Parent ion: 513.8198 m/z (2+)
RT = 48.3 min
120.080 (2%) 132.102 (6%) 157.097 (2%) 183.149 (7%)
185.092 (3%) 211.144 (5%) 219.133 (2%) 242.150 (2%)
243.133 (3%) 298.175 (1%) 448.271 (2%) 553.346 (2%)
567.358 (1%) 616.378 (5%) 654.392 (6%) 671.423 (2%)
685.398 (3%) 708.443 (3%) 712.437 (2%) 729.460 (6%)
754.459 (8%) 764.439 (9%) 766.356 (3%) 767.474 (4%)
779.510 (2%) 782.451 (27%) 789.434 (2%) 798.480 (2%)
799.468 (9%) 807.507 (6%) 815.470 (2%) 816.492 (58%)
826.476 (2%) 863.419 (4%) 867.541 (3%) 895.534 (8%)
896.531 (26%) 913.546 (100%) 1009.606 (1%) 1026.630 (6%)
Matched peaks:
m/z 132.102: y1 +L
m/z 616.378: y5
m/z 729.460: y6 +I
m/z 816.492: y7 +S
m/z 913.546: y8 +P
m/z 211.144: b2 +LP
m/z 298.175: b3 +S
m/z 567.358: b5 +IR
m/z 767.474: b7 +VT
m/z 895.534: b8 +Q
m/z 448.271: b8 2+
m/z 242.150: y2-H2O
m/z 243.133: y2-NH3
m/z 712.437: y6-NH3
m/z 798.480: y7-H2O
m/z 799.468: y7-NH3
m/z 183.149: a2
m/z 867.541: a8
m/z 1026.630: prec
m/z 157.097: internal-PS-CO
m/z 185.092: internal-PS
m/z 553.346: internal-PSIRV
m/z 654.392: internal-PSIRVT
Likeliest peptide: LPSIRVTQL
Estimated confidence: 99%
Elemental formula: C46H83N13O13; Calculated monoisotopic mass: 1025.6233 Da; Precursor mass error: +1.7 ppm; Intensity explained: 70%; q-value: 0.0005; Precursor neutral mass: 1025.625 Da

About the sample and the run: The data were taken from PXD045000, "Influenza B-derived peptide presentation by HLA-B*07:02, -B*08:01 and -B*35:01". The sample was obtained from Homo sapiens. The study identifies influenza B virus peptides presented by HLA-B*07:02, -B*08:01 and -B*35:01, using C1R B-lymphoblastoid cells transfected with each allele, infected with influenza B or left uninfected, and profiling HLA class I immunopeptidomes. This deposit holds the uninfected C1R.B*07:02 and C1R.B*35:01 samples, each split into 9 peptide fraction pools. These are peptides measured without any protease digest. The measurements were made on Q Exactive.